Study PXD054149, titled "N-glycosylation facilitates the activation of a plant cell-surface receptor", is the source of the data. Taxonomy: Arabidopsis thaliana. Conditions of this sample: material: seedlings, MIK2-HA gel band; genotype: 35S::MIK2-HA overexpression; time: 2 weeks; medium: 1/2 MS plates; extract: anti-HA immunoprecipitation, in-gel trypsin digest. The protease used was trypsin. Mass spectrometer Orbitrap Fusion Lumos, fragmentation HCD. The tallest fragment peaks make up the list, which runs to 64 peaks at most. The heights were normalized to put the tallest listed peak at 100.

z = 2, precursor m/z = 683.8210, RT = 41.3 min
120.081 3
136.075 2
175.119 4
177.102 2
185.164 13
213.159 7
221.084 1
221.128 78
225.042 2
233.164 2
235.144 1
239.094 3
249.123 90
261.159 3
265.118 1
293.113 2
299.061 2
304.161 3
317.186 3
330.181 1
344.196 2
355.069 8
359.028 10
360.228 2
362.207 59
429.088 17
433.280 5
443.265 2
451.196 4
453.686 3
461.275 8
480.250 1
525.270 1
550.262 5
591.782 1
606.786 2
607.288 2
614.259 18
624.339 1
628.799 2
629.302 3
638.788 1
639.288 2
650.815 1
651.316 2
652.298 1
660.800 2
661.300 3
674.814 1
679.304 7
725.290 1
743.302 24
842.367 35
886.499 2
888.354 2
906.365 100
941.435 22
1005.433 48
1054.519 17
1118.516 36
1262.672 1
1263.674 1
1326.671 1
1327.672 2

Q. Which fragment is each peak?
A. 175.119: y1, 304.161: y2, 451.196: y3, 614.259: y4, 743.302: y5, 906.365: y6, 453.686: y6^2, 1005.433: y7, 1118.516: y8, 249.123: b2, 362.207: b3, 461.275: b4, 624.339: b5, 550.262: y4-CH4SO, 679.304: y5-CH4SO, 725.290: y5-H2O, 842.367: y6-CH4SO, 888.354: y6-H2O, 941.435: y7-CH4SO, 1054.519: y8-CH4SO, 344.196: b3-H2O, 443.265: b4-H2O, 221.128: a2, 433.280: a4, 674.814: prec-H2O^2, 185.164: int(LV-CO), 213.159: int(LV), 233.164: int(FL-CO), 261.159: int(FL), 265.118: int(YE-CO), 293.113: int(YE), 360.228: int(FLV), 120.081: imm. F, 136.075: imm. Y

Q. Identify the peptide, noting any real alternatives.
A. TFLVYEYM[Oxidation]ER
Match confidence: almost certain

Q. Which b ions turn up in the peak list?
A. b2, b3, b4 and b5.